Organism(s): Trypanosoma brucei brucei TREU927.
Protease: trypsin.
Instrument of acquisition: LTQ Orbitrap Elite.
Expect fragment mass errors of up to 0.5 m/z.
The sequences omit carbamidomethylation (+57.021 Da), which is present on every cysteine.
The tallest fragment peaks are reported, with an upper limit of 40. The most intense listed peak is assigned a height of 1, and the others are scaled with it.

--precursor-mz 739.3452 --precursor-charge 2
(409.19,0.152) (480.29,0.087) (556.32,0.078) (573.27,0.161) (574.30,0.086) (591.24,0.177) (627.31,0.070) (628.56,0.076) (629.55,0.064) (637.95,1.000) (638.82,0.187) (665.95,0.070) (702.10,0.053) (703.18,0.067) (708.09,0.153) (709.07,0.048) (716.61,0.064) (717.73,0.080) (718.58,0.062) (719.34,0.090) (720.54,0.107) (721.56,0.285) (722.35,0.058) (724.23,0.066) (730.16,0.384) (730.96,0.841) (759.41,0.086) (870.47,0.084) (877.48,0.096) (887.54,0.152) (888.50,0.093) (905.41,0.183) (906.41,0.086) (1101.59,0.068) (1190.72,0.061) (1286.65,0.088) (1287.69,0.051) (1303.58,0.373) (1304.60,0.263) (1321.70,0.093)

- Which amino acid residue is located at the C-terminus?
  Residue: arginine (R).

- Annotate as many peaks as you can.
  y6 at 759.41; y7 at 887.54; y10 at 1190.72; y11 at 1321.70; b5 at 591.24; b6 at 719.34; b7 at 905.41; b9 at 1101.59; b11 at 1303.58; y5-17 at 556.32; y7-17 at 870.47; b11-17 at 1286.65; y5 or b5-18 at 573.27; precursor-18^2 at 730.16; y7+i at 888.50; b7+i at 906.41; b11-17+i at 1287.69

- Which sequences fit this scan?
  RMSSEQWPVSDR (confident)

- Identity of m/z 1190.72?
  Ion: y10. m/z: 1190.72. Corresponds to the last 10 residues (SSEQWPVSDR), charge 1+.

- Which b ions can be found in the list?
  b5, b6, b7, b9 and b11.

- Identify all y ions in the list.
  y6, y7, y10 and y11.